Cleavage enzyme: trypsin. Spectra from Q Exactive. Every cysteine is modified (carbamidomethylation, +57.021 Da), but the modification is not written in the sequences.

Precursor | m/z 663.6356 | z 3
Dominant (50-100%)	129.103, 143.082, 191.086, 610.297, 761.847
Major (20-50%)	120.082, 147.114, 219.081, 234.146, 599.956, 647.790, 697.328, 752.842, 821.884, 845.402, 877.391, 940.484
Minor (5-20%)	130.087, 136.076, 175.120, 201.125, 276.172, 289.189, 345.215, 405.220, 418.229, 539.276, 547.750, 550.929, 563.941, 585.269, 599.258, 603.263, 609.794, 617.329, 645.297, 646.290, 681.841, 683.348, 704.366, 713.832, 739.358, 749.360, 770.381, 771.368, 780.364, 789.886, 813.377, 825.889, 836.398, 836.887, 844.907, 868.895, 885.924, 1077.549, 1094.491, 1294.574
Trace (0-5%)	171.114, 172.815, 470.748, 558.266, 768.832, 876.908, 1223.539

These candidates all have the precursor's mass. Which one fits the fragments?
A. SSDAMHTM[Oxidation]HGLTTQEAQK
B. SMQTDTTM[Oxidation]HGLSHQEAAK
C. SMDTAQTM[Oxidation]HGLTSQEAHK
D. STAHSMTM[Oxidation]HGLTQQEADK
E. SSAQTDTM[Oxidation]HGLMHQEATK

Option B: SMQTDTTM[Oxidation]HGLSHQEAAK. Matched b and y ion counts: 3 for A, 14 for B, 3 for C, 1 for D and 1 for E.

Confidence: 99%
Peak annotations: y1-H2O+ (129.103), y1-NH3+ (130.087), y1+ (147.114), a2+ (191.086), y2-NH3+ (201.125), b2+ (219.081), y3+ (289.189), y4+ (418.229), y9++ (470.748), y10++ (539.276), y13-CH4SO++ (681.841), y6+ (683.348), y13++ (713.832), y14-CH4SO++ (739.358), y7+ (770.381), y14++ (771.368), y15-CH4SO++ (789.886), y15-NH3++ (813.377), y15++ (821.884), y16-H2O++ (876.908), y16-NH3++ (877.391), y16++ (885.924), y9+ (940.484), y10+ (1077.549)